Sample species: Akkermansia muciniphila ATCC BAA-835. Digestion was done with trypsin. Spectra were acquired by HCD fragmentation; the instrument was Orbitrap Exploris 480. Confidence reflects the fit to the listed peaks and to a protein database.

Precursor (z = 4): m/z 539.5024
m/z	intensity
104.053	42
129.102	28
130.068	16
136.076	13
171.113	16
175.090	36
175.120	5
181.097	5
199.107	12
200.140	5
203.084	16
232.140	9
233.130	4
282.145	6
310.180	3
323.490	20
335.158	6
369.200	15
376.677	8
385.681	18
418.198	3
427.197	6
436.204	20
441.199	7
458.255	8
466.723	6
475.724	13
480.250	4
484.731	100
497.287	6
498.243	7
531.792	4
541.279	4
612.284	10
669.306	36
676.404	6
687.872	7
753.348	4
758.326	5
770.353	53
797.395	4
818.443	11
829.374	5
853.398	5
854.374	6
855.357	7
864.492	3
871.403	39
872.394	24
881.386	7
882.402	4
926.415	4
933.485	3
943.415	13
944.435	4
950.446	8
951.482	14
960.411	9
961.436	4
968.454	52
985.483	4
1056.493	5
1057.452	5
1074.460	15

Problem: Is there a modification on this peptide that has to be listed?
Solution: None.

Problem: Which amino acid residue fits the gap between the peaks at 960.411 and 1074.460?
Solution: The gap amounts to 114.049; the matching residue is asparagine (N) at residue mass 114.043.

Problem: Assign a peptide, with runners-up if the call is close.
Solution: MASTKYYDNLPTTGNEHGR
Probability: 0.99

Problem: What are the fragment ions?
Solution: y9++ 484.731, y7+ 770.353, y9+ 968.454, immonium M 104.053, y8+ 871.403, a2+ 175.090, y6+ 669.306, y8++ 436.204, y9+++ 323.490, y7++ 385.681, b2+ 203.084, internal PT-CO 171.113, y3+ 369.200, b9+ 1074.460, y9-H2O++ 475.724, immonium Y 136.076, internal PT 199.107, y5+ 612.284, y2+ 232.140, b8+ 960.411, y7-H2O++ 376.677, y9-H2O+ 950.446, y4+ 498.243, y6++ 335.158, y8-H2O++ 427.197, y8-NH3+ 854.374, y1+ 175.120, internal PT-H2O 181.097, b15++ 829.374, y8-H2O+ 853.398, y10++ 541.279

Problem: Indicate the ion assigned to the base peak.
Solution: m/z 484.731 is identified as y9++, representing the last 9 residues (PTTGNEHGR), charge 2+.

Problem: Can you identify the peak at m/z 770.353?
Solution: That peak, m/z 770.353, is y7+: the last 7 residues (TGNEHGR), charge 1+.

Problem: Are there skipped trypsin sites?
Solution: 1 found, after K5.

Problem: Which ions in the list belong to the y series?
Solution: y1, y2, y3, y4, y5, y6, y7, y8, y9 and y10.